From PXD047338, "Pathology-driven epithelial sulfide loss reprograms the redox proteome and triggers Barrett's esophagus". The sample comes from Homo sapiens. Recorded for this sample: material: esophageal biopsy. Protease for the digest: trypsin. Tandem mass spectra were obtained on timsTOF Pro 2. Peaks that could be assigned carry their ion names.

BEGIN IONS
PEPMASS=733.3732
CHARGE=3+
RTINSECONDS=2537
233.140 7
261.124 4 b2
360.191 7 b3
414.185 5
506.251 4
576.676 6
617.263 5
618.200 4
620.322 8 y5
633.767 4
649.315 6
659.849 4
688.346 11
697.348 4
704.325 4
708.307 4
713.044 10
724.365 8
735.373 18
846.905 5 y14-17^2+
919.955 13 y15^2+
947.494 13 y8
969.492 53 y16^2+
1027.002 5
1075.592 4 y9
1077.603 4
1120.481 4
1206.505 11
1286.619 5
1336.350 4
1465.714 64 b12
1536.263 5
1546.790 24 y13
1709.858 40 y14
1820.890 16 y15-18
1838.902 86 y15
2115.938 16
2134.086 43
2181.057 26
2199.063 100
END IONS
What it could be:
1. M[Oxidation]LVEYTQNQKDVLSEKEK (probable, 90%)
PTMs: oxidation on M1; Chemical formula: C94H156N24O34S; Precursor error: +1.9 ppm; Explained intensity: 51%; From protein: Regulation of nuclear pre-mRNA domain-containing protein 1B (RPRD1B, Q9NQG5); Precursor neutral mass: 2197.098 Da